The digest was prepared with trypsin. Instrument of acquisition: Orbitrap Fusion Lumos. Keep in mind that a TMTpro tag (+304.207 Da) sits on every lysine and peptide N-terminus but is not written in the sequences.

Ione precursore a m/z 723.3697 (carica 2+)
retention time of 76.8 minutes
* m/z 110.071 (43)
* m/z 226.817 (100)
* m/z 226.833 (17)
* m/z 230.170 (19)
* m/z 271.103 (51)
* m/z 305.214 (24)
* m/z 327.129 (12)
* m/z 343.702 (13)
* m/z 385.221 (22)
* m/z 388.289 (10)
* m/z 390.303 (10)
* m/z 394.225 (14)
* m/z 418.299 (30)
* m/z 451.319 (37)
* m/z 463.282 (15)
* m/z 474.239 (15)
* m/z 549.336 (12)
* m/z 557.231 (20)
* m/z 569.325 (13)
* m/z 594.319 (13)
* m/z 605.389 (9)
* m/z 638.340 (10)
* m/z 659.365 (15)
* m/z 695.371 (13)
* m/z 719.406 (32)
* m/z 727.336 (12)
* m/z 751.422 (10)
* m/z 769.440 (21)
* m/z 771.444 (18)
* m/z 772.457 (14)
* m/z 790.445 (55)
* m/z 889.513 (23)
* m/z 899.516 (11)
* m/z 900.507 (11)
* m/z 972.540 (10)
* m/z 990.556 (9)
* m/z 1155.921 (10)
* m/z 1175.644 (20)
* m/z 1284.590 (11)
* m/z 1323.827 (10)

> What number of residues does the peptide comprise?
Its length is 10 residues.

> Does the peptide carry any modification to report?
No modifications to list.

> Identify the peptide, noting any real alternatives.
LWDAVTGQHD (firm, 99%)

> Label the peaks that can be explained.
110.071 (Imm-H), 271.103 (y2), 305.214 (intact tag), 390.303 (a1), 418.299 (b1), 557.231 (y5), 719.406 (b3), 727.336 (y7), 790.445 (b4), 889.513 (b5), 972.540 (b6-H2O), 990.556 (b6), 1175.644 (b8)